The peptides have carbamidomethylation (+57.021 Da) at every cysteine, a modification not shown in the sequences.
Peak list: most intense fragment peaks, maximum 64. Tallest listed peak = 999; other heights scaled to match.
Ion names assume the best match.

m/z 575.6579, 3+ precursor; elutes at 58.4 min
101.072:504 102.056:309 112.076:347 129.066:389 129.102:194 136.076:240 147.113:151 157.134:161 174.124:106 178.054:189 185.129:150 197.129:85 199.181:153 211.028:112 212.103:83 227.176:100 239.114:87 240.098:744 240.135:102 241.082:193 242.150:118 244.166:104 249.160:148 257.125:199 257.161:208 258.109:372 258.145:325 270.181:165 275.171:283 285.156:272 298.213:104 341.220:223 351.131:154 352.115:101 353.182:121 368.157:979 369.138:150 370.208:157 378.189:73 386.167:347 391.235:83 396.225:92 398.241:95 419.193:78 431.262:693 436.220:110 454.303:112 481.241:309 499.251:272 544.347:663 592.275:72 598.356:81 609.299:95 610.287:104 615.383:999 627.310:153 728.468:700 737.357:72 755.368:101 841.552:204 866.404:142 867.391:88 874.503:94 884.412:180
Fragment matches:
ion	m/z
y1 +K	147.113
y2 +Q	275.171
y3 +K(fo)	431.262
y4 +L	544.347
y5 +A	615.383
y6 +L	728.468
y7 +L	841.552
b2 +EQ	258.109
b3 +Q	386.167
b4 +L	499.251
b5 +Q	627.310
b6 +Q	755.368
b7 +E	884.412
y1-H2O	129.102
y2-H2O	257.161
y2-NH3	258.145
y5-NH3	598.356
b2-H2O	240.098
b2-NH3	241.082
b3-H2O	368.157
b3-NH3	369.138
b4-H2O	481.241
b5-H2O	609.299
b5-NH3	610.287
b6-H2O	737.357
b7-H2O	866.404
b7-NH3	867.391
a1	102.056
internal-LA-CO	157.134
internal-LA	185.129
internal-LL-CO	199.181
internal-LL	227.176
internal-QL	242.150
internal-QQ	257.125
internal-LK(fo)	270.181
internal-K(fo)Q	285.156
internal-LLA	298.213
internal-ALK(fo)	341.220
internal-QQL	370.208
internal-LK(fo)Q	398.241
internal-LALK(fo)	454.303
immonium Q	101.072
Top hit: EQQLQQELLALK(fo)QK
Chance of being right: 90%
Competing matches: n/a
Modified residues: formylation on K12 | Calculated mass: 1723.9468 Da | Matched intensity: 80% | Cleavages seen: 12 of 13 | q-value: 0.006 | From protein: Histone deacetylase 4 (HDAC4, P56524) | Location: 68-81 | Observed mass: 1723.952 Da | Order not shown by the fragments: E1-Q2

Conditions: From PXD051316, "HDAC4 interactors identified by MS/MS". The sample comes from Homo sapiens. Recorded for this sample: strain: SK-LMS-1; material: cell lysate; genotype: HDAC4-GFP expression; treatment: HDAC4-GFP pull-down (GFP-Trap beads); extract: immunoprecipitate, in-gel trypsin digest; method: nano LC-MS/MS, Top20 data-dependent acquisition. Digestion of the proteins employed trypsin. Fragmentation technique: HCD.